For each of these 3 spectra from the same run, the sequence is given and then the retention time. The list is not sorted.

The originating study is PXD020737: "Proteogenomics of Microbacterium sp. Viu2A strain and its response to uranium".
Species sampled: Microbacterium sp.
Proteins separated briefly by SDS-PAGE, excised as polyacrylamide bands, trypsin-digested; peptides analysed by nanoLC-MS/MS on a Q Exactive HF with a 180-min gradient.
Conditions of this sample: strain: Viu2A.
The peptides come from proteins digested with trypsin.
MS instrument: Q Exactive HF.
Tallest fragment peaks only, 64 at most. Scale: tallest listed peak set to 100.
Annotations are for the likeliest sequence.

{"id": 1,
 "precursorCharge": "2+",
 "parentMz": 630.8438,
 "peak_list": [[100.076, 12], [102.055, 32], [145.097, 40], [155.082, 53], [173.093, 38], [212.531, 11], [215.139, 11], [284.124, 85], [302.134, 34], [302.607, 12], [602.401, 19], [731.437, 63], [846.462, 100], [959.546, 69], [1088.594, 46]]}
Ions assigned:
* 846.46 = y7+
* 284.12 = b3-H2O+
* 959.55 = y8+
* 731.44 = y6+
* 155.08 = b2-H2O+
* 1088.59 = y9+
* 145.10 = a2+
* 173.09 = b2+
* 302.13 = b3+
* 102.06 = immonium E
* 602.40 = y5+
Proposed sequence: ATEIDESIRVK (very high, 99%)
Elution time: 37.2 minutes

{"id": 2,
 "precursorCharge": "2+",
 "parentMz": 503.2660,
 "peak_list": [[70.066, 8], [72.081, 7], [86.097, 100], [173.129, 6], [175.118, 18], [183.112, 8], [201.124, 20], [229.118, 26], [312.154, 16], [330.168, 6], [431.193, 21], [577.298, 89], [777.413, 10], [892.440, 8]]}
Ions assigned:
* 86.10 = immonium L/I
* 577.30 = y5+
* 229.12 = b2+
* 431.19 = int. PGFE
* 201.12 = a2+
* 312.15 = b3-H2O+
* 777.41 = y7+
* 70.07 = immonium P
* 892.44 = y8+
* 72.08 = immonium V
* 330.17 = b3+
Proposed sequence: IDTVPGFEK (very high, 99%)
Elution time: 53.2 minutes

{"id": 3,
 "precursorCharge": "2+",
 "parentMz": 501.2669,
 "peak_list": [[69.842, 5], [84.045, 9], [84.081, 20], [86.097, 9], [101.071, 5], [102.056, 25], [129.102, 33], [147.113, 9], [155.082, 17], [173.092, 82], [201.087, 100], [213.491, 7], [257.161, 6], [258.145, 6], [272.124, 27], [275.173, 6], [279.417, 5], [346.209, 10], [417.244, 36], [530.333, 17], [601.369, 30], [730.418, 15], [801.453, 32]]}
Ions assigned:
* 201.09 = b2+
* 173.09 = a2+
* 417.24 = y4+
* 129.10 = y1-H2O+
* 801.45 = y8+
* 601.37 = y6+
* 272.12 = b3+
* 102.06 = immonium E
* 84.08 = immonium K-NH3
* 530.33 = y5+
* 730.42 = y7+
* 346.21 = y3+
* 86.10 = immonium L/I
* 84.05 = immonium E-H2O
* 147.11 = y1+
* 275.17 = y2+
* 257.16 = y2-H2O+
* 258.15 = y2-NH3+
* 101.07 = immonium Q
Proposed sequence: AEAEAIAAQK (very high, 99%)
Elution time: 18.1 minutes